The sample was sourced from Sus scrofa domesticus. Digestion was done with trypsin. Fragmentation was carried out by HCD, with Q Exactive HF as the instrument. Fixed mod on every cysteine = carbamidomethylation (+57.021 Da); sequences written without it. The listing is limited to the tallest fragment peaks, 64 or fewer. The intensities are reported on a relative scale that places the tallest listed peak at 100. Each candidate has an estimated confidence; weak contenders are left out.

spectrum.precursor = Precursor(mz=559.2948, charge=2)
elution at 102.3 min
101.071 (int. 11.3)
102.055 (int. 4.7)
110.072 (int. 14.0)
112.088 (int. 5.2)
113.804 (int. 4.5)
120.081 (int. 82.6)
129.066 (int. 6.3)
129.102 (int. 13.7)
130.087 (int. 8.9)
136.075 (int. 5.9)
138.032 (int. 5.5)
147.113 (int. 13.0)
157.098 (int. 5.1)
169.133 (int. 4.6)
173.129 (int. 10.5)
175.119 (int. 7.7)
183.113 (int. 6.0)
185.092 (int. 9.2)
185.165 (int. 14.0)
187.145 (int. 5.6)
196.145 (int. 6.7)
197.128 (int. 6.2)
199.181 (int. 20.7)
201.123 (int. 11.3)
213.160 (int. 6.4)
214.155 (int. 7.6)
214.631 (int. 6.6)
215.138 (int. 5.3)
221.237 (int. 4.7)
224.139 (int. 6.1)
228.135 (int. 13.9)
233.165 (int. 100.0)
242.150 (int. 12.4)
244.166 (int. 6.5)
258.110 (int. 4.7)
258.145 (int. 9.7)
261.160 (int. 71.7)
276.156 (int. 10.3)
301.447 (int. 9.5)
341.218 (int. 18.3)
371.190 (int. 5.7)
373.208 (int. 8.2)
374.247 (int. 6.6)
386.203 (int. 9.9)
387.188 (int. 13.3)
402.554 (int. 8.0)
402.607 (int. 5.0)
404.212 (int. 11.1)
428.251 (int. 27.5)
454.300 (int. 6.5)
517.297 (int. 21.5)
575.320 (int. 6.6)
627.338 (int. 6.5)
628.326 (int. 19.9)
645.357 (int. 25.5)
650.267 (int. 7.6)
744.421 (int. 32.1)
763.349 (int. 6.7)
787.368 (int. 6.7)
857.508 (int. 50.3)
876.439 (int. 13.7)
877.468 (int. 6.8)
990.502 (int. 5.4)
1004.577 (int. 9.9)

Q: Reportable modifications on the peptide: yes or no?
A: Nope.

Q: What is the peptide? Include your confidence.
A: QLSGSSPSLNK (strong)

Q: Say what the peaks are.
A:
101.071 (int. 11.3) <a_1>
102.055 (int. 4.7) <?>
110.072 (int. 14.0) <?>
112.088 (int. 5.2) <?>
113.804 (int. 4.5) <?>
120.081 (int. 82.6) <?>
129.066 (int. 6.3) <?>
129.102 (int. 13.7) <y_1-H2O>
130.087 (int. 8.9) <y_1-NH3>
136.075 (int. 5.9) <?>
138.032 (int. 5.5) <?>
147.113 (int. 13.0) <y_1>
157.098 (int. 5.1) <?>
169.133 (int. 4.6) <?>
173.129 (int. 10.5) <?>
175.119 (int. 7.7) <?>
183.113 (int. 6.0) <?>
185.092 (int. 9.2) <?>
185.165 (int. 14.0) <?>
187.145 (int. 5.6) <?>
196.145 (int. 6.7) <?>
197.128 (int. 6.2) <?>
199.181 (int. 20.7) <?>
201.123 (int. 11.3) <?>
213.160 (int. 6.4) <?>
214.155 (int. 7.6) <a_2>
214.631 (int. 6.6) <?>
215.138 (int. 5.3) <?>
221.237 (int. 4.7) <?>
224.139 (int. 6.1) <b_2-H2O>
228.135 (int. 13.9) <?>
233.165 (int. 100.0) <?>
242.150 (int. 12.4) <b_2>
244.166 (int. 6.5) <?>
258.110 (int. 4.7) <?>
258.145 (int. 9.7) <internal LSG>
261.160 (int. 71.7) <?>
276.156 (int. 10.3) <?>
301.447 (int. 9.5) <?>
341.218 (int. 18.3) <?>
371.190 (int. 5.7) <?>
373.208 (int. 8.2) <?>
374.247 (int. 6.6) <?>
386.203 (int. 9.9) <b_4>
387.188 (int. 13.3) <?>
402.554 (int. 8.0) <?>
402.607 (int. 5.0) <?>
404.212 (int. 11.1) <?>
428.251 (int. 27.5) <?>
454.300 (int. 6.5) <?>
517.297 (int. 21.5) <?>
575.320 (int. 6.6) <?>
627.338 (int. 6.5) <?>
628.326 (int. 19.9) <y_6-NH3>
645.357 (int. 25.5) <y_6>
650.267 (int. 7.6) <?>
744.421 (int. 32.1) <?>
763.349 (int. 6.7) <?>
787.368 (int. 6.7) <?>
857.508 (int. 50.3) <?>
876.439 (int. 13.7) <y_9>
877.468 (int. 6.8) <?>
990.502 (int. 5.4) <?>
1004.577 (int. 9.9) <?>

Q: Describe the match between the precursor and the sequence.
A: -2.2 ppm, based on a calculated m/z of 559.2960.